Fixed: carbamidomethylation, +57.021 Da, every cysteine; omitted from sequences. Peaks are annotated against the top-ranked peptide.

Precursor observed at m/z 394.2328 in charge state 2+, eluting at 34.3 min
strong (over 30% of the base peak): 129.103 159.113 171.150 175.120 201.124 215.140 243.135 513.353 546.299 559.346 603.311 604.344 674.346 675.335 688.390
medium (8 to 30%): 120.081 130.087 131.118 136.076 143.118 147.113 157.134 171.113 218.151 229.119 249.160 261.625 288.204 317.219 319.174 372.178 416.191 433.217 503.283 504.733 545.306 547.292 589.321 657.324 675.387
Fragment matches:
y1-H2O 129.103
y1-NH3 130.087
y1 147.113
a2 201.124
y2 218.151
b2 229.119
y3 317.219
int(EEL) 372.178
y5 559.346
y6 688.390
Plausible peptides:
- VEELVAK (prob. 0.95)
Precursor error: +3.0 ppm; Matched intensity: 30%; Bonds covered: 5 of 6; Stretches of unproven order: E3-L4

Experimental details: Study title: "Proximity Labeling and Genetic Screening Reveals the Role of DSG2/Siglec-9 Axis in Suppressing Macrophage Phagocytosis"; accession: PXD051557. The sample was obtained from Homo sapiens. Recorded for this sample: strain: A375 melanoma cell line; material: cells; extract: streptavidin enrichment of biotinylated proteins. Enzymatic digestion was performed using trypsin. These are HCD spectra acquired on Q Exactive.